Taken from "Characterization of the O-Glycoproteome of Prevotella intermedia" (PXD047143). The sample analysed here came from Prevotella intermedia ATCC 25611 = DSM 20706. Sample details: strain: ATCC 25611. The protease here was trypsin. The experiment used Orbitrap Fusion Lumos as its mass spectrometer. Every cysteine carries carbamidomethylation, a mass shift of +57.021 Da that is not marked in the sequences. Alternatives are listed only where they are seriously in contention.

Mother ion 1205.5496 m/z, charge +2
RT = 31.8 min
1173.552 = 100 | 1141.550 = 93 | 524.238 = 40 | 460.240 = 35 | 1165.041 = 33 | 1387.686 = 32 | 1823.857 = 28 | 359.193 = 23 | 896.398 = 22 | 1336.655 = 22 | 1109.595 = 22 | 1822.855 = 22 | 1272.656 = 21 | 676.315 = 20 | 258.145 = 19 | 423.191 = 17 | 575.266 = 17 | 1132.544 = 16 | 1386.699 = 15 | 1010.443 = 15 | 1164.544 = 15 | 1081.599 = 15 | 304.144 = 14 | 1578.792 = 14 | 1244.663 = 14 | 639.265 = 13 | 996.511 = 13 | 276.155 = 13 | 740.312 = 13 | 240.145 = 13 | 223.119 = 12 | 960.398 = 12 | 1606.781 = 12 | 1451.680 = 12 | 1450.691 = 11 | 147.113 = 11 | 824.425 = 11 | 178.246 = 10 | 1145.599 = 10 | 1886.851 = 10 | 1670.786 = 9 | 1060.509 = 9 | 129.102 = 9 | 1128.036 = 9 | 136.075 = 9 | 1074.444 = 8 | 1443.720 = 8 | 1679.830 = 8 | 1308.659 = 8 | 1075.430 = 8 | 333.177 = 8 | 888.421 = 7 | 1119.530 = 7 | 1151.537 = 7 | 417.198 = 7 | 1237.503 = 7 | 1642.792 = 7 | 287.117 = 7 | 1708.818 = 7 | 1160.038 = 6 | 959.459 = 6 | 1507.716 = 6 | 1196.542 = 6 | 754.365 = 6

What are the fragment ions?
147.113: y1, 276.155: y2, 423.191: y3, 524.238: y4, 639.265: y5, 740.312: y6, 960.398: y8, 1074.444: y9, 1237.503: y10, 304.144: b2, 888.421: b8, 959.459: b9, 1060.509: b10, 1336.655: b12, 1450.691: b13, 1507.716: b14, 754.365: b14²⁺, 1670.786: b15, 1886.851: b17, 129.102: y1-H2O, 258.145: y2-H2O, 359.193: y3-CH4SO, 460.240: y4-CH4SO, 575.266: y5-CH4SO, 676.315: y6-CH4SO, 896.398: y8-CH4SO, 1010.443: y9-CH4SO, 240.145: b2-CH4SO, 287.117: b2-NH3, 824.425: b8-CH4SO, 996.511: b10-CH4SO, 1109.595: b11-CH4SO, 1272.656: b12-CH4SO, 1386.699: b13-CH4SO, 1443.720: b14-CH4SO, 1606.781: b15-CH4SO, 1822.855: b17-CH4SO, 1308.659: a12, 1642.792: a15, 1173.552: prec-CH4SO²⁺, 1196.542: prec-H2O²⁺, 136.075: immonium Y, 1823.857: b17-CH4SO iso1

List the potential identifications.
* M[+15.9949]RPGLTSEATLYNGYTDTM[+15.9949]EK | 99%

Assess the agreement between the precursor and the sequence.
Theory gives m/z 1205.5487; the error is then +0.8 ppm.

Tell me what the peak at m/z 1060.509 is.
Assignment for m/z 1060.509: b10, i.e. the first 10 residues (MRPGLTSEAT), charge 1+.

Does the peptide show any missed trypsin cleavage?
The peptide contains none.